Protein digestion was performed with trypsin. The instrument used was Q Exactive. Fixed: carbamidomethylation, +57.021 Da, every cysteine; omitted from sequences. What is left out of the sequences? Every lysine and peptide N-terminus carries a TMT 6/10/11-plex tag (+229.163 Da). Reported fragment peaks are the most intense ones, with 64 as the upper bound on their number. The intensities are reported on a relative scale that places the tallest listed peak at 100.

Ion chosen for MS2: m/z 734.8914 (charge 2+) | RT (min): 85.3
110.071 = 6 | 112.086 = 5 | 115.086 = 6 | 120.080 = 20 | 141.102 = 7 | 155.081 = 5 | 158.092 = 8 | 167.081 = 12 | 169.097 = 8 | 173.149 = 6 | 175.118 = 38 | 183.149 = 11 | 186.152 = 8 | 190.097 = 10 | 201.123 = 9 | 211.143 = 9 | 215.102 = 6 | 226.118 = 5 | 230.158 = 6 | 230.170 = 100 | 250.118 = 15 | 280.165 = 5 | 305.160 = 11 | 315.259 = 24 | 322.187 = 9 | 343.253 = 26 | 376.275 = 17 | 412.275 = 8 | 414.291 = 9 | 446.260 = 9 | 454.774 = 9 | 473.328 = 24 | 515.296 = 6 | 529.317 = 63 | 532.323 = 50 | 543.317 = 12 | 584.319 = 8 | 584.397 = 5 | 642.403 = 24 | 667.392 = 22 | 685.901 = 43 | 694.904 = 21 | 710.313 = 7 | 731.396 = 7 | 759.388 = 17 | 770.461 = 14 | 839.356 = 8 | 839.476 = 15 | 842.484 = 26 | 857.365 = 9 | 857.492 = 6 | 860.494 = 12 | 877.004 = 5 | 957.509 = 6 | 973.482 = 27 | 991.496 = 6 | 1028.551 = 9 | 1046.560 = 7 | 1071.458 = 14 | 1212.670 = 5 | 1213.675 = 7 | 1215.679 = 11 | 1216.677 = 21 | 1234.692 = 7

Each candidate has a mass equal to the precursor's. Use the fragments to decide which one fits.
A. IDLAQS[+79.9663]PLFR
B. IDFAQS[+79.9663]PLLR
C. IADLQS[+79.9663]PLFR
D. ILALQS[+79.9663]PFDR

Option C. b and y ions matched in the spectrum: 6 for A, 2 for B, 8 for C and 2 for D.

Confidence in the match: 0.99
What each peak is: imm R-NH3 at 112.086; imm F at 120.080; y1-NH3 at 158.092; y1 at 175.118; PL-CO internal at 183.149; PL internal at 211.143; intact tag at 230.170; y2-NH3 at 305.160; a1 at 315.259; y2 at 322.187; b1 at 343.253; b2 at 414.291; y4-NH3 at 515.296; b3 at 529.317; y4 at 532.323; b4 at 642.403; precursor-H3PO4(2+) at 685.901; b5 at 770.461; b6-H3PO4 at 839.476; y7-H3PO4 at 842.484; y8-H3PO4 at 957.509; y9-H3PO4 at 1028.551